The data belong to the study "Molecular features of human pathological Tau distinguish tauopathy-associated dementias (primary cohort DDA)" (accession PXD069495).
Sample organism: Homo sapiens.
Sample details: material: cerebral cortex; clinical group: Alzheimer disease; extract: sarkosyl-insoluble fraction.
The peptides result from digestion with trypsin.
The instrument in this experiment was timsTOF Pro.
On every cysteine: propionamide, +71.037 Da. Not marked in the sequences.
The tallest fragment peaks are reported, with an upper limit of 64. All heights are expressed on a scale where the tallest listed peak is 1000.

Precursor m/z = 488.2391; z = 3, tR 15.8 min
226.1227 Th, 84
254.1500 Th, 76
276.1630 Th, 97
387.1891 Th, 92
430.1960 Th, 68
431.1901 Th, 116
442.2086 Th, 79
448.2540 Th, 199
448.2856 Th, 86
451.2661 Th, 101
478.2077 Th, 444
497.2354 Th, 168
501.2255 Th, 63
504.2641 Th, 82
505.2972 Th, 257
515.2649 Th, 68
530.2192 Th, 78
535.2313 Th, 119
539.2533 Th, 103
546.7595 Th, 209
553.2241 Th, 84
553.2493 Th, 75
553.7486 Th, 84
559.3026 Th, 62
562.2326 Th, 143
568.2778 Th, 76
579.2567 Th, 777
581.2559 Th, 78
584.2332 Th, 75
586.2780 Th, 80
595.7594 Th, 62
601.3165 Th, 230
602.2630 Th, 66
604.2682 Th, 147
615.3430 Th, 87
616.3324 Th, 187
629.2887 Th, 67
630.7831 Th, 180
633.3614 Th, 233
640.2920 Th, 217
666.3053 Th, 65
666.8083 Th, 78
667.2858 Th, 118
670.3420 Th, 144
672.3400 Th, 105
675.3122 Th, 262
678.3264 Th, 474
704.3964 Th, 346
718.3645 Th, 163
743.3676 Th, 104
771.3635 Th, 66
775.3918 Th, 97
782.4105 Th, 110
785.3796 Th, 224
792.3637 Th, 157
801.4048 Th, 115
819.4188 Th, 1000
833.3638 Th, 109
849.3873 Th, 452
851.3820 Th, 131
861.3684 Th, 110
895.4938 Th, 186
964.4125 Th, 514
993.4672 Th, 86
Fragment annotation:
478.2077 y3 +CER
579.2567 y4 +T
678.3264 y5 +V
792.3637 y6 +N
849.3873 y7 +G
964.4125 y8 +D
546.7595 y9++ +K
604.2682 y10++ +D
675.3122 y12++ +AA
785.3796 b8
562.2326 y4-NH3
595.7594 y10-NH3++
630.7831 y11-H2O++
666.3053 y12-H2O++
430.1960 internal-ADKD
666.8083 y12-H2O++ iso1
Proposed peptide: LAADKDGNVTCER
Match confidence: 0.99
Chemical formula: C58H99N19O23S
Theoretical neutral mass: 1461.6882 Da
Share of listed intensity explained: 39%
Cleavages seen: 9 of 12
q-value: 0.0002
Protein: Fascin (FSCN1, Q16658)
Observed mass: 1461.695 Da
Order not shown by the fragments: C11-R13